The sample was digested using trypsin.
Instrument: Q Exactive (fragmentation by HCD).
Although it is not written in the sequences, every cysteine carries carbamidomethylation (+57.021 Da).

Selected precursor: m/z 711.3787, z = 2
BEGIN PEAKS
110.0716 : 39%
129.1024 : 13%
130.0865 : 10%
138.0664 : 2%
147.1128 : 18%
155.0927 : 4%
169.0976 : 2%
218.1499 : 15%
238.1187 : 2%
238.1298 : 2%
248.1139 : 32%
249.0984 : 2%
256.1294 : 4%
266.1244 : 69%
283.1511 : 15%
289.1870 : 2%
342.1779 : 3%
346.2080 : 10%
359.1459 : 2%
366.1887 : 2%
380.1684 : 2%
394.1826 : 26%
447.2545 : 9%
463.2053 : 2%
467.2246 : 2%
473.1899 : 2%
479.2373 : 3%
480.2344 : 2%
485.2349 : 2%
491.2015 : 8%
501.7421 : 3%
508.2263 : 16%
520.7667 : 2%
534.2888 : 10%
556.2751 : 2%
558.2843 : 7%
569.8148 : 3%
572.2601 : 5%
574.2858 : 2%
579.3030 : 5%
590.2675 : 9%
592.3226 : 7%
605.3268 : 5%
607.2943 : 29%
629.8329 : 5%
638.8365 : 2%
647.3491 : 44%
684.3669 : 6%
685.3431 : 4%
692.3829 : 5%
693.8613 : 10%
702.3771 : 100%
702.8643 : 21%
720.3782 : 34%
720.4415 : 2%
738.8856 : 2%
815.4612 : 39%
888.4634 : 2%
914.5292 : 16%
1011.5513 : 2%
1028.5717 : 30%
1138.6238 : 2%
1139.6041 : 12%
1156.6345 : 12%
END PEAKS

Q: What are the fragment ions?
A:
y1 +K	147.1128
y2 +A	218.1499
y3 +A	289.1870
y4 +G	346.2080
y5 +T	447.2545
y6 +S	534.2888
y7 +A	605.3268
y8 +P	702.3771
y9 +I	815.4612
y10 +V	914.5292
y11 +N	1028.5717
y12 +Q	1156.6345
y13(2+) +H	647.3491
b3 +GAH	266.1244
b4 +Q	394.1826
b5 +N	508.2263
b6 +V	607.2943
b7 +I	720.3782
b9 +PA	888.4634
y1-H2O	129.1024
y1-NH3	130.0865
y8-H2O	684.3669
y11-NH3	1011.5513
y12-H2O	1138.6238
y12-NH3	1139.6041
y12-H2O(2+)	569.8148
y13-NH3(2+)	638.8365
b3-H2O	248.1139
b5-NH3	491.2015
b6-NH3	590.2675
b12-H2O(2+)	558.2843
a3	238.1298
a4	366.1887
a5	480.2344
a6	579.3030
a7	692.3829
prec-NH3(2+)	702.8643
int. PA	169.0976
int. PAS-H2O	238.1187
int. PAS	256.1294
int. QNV	342.1779
int. HQN	380.1684
int. HQNV	479.2373
int. PASTGA	485.2349
immonium H	110.0716

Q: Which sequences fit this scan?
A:
1. GAHQNVIPASTGAAK, probability 0.99

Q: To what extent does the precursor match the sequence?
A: Compared with the calculated m/z (711.3784), the error amounts to +0.4 ppm.

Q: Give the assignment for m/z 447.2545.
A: m/z 447.2545: y5, the last 5 residues (TGAAK), charge 1+.